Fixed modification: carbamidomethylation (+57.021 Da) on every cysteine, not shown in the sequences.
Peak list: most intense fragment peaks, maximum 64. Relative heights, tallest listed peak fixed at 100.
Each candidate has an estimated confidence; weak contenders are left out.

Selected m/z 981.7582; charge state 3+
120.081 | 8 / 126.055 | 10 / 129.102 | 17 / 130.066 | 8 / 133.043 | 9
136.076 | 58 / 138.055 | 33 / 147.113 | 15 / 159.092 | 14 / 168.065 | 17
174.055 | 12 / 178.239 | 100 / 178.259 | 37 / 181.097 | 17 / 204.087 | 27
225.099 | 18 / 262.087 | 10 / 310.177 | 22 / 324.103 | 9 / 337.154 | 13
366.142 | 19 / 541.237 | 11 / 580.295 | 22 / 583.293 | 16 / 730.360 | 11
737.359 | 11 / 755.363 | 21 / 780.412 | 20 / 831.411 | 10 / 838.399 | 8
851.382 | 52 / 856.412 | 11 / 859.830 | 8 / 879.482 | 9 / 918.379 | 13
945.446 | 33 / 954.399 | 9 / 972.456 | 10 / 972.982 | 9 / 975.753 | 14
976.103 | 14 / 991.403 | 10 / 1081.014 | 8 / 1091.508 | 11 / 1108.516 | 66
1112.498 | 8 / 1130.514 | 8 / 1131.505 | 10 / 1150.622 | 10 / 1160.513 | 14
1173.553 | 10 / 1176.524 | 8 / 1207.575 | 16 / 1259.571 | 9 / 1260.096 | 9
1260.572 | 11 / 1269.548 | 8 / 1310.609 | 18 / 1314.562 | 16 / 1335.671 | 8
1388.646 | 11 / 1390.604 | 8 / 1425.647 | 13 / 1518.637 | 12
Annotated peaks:
ion	m/z
y1+	147.11
y2+	310.18
y4+	583.29
y5+	730.36
y6+	831.41
y7+	945.45
y8+	1108.52
y9+	1207.58
y10+	1425.65
b2+	225.10
b5+	541.24
b7+	755.36
b8+	856.41
b14+	1518.64
b16++	918.38
y1-H2O+	129.10
y8-NH3+	1091.51
b7-H2O+	737.36
b8-H2O+	838.40
b10-H2O+	1112.50
b12-H2O+	1314.56
b15-H2O++	859.83
b17-NH3++	991.40
p-H2O+++	975.75
internal TC	262.09
imm. F	120.08
imm. C(cam)	133.04
imm. Y	136.08
imm. W	159.09
Rank 1: SHSTQTLTCNSDGEW[+31.9898]VYNTFCIYK
Est. probability: 0.90
Modified residues: dioxidation on W15 | Molecular formula: C126H183N33O45S2 | Theoretical neutral mass: 2942.2487 Da | Measured neutral mass: 2942.253 Da | Residues whose order the peaks leave open: S1-H2, S3-Q5, T6-L7, C9-E14, C21-I22

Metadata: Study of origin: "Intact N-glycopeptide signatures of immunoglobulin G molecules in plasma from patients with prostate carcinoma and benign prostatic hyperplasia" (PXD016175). Origin (species): Homo sapiens. Sample details: material: blood plasma, purified IgG; clinical group: benign prostatic hyperplasia; extract: HILIC N-glycopeptide enrichment. For digestion, trypsin was used. Instrument: Orbitrap Fusion Lumos; fragmentation: HCD.